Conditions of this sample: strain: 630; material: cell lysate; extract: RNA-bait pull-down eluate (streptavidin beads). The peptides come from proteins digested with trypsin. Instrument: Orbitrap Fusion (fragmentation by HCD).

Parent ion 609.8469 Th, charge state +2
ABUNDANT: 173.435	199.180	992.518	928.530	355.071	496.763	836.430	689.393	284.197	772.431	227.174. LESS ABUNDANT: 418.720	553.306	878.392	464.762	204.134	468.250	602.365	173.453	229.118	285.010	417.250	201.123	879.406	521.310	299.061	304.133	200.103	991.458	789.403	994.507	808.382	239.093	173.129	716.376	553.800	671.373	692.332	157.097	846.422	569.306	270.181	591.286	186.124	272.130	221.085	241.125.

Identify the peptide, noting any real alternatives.
IIGVM[+15.9949]SGKGGVGK, probability 0.99

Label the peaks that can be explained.
y2 204.134, y5 417.250, y7 602.365, y8 689.393, y9 836.430, y9^2 418.720, y10^2 468.250, y11 992.518, y11^2 496.763, y12^2 553.306, b2 227.174, b3 284.197, y2-18 186.124, y9-64 772.431, y11-64^2 464.762, a2 199.180, int(GV) 157.097, int(IGV) 270.181, int(GVM[+15.9949]) 304.133

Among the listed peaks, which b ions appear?
b2 and b3.

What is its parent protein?
Iron-sulfur cluster carrier protein (CD630_17300, Q186T9), residues 32 to 44.

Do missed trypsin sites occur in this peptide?
The sequence shows 1: after K8.